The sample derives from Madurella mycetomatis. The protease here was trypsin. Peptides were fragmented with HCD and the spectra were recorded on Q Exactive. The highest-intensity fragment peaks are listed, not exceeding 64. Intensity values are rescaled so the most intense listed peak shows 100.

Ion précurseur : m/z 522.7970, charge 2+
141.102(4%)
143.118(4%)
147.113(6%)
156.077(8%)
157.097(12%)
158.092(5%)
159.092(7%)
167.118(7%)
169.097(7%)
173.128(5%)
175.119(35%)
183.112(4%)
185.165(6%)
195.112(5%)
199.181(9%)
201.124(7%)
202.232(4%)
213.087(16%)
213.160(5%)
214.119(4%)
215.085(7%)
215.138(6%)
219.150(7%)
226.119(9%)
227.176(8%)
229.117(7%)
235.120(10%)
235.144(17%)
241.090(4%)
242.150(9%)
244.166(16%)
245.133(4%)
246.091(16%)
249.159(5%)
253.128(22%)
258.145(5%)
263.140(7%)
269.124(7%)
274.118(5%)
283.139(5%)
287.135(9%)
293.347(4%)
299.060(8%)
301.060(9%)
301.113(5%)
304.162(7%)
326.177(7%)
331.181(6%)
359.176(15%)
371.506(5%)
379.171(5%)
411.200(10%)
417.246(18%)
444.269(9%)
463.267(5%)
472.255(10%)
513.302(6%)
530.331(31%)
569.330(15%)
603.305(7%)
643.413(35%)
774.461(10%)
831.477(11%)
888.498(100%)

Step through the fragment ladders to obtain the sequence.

Precursor: m/z 522.7970; charge: 2+; neutral mass: 1043.579 Da.

y-ion ladder, read starting at the C-terminus, from H2O plus a proton (19.018):
y1 175.119: +156.101 = R
y2 304.162: +129.043 = E
y3 417.246: +113.084 = L/I
y4 530.331: +113.085 = L/I
y5 643.413: +113.082 = L/I
y6 774.461: +131.048 = M
y7 831.477: +57.016 = G
y8 888.498: +57.021 = G
Remainder from the last y ion to MH+: 156.09 = a gap that may be R, or G + V (this step gives no order)

b ladder as read from the N-terminus, with a proton (1.007) as the base:
b? 157.097: +156.090 = a gap that may be R, or G + V (this step gives no order)
b? 214.119: +57.022 = G

Together the steps give {156.090}GGMLLLER, with each open stretch written as its mass. I and L are not distinguished.

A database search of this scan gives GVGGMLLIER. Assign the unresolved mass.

156.090: GV, 156.090 by calculation
Calculated mass 1043.580 Da; observed 1043.579 Da.

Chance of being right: 99%
Peak labels: 157.097 [b2], 158.092 [y1-NH3], 175.119 [y1], 199.181 [LL-CO internal], 214.119 [b3], 227.176 [LL internal], 245.133 [ML internal], 246.091 [GGM internal], 253.128 [b4-H2O], 287.135 [y2-NH3], 304.162 [y2], 359.176 [GGML internal], 417.246 [y3], 513.302 [y4-NH3], 530.331 [y4], 643.413 [y5], 774.461 [y6], 831.477 [y7], 888.498 [y8]